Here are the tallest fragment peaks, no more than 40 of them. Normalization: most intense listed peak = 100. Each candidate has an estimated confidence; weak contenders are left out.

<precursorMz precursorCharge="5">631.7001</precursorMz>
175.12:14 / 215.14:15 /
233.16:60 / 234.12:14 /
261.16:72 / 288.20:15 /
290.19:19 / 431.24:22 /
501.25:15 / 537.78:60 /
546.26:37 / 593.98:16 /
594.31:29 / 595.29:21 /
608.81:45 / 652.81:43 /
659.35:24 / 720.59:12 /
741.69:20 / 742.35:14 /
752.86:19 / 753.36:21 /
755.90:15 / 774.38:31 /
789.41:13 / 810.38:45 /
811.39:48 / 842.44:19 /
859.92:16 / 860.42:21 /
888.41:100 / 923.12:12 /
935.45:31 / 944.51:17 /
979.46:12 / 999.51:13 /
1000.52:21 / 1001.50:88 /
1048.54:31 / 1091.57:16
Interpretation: NSESTFPLHQH(+57.02)TVDSLDDERPSIETSR [15%]; NSESTFPLH(+57.02)QHTVDSLDDERPSIETSR [10%]; (+57.02)-NSESTFPLHQHTVDSLDDERPSIETSR [5%]; something unlisted [70%]
Localization is not certain.
Fragment matches under the best match: 175.12 [y1]; 537.78 [y9++]; 595.29 [y10++]; 652.81 [y11++]; 752.86 [y13++]; 753.36 [y13++ iso1]; 789.41 [y7]; 810.38 [y14++]; 859.92 [y15++]; 860.42 [y15++ iso1]; 888.41 [b23+++]

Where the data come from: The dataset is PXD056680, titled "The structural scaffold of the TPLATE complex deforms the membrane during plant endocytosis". Source organism: Arabidopsis thaliana. The peptides come from proteins digested with trypsin.